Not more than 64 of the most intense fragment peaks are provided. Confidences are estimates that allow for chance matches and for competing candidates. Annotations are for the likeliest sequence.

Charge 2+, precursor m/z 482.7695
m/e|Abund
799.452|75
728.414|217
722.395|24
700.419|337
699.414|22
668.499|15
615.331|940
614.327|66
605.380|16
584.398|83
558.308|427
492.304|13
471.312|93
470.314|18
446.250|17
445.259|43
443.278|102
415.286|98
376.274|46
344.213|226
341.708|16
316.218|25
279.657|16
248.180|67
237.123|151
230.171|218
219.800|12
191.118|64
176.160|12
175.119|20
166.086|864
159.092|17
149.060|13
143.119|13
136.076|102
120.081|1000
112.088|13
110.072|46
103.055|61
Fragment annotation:
166.09	y1+
237.12	y2+
344.21	b1+
443.28	b2+
558.31	b3+
615.33	b4+
728.41	b5+
799.45	b6+
316.22	a1+
415.29	a2+
700.42	a5+
120.08	F immonium
230.17	intact tag
Interpretation: [+229.1629]-NVDGIAF - very high
Mods: a TMT 6/10/11-plex tag on the N-terminus; Molecular formula: C41[13C]4H70N9[15N]O13; Calculated monoisotopic mass: 963.5228 Da; Error: +1.7 ppm; Explained intensity: 83%; Bond coverage: 6 of 6; Protein match: Complement C3 (C3, A0ABI8ASK7); Species: Felis catus; Neutral mass: 963.524 Da; Order taken from the database: none

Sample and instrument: Source organism: Felis catus. Recorded for this sample: material: serum. The enzyme used for digestion was trypsin. Run on Q Exactive.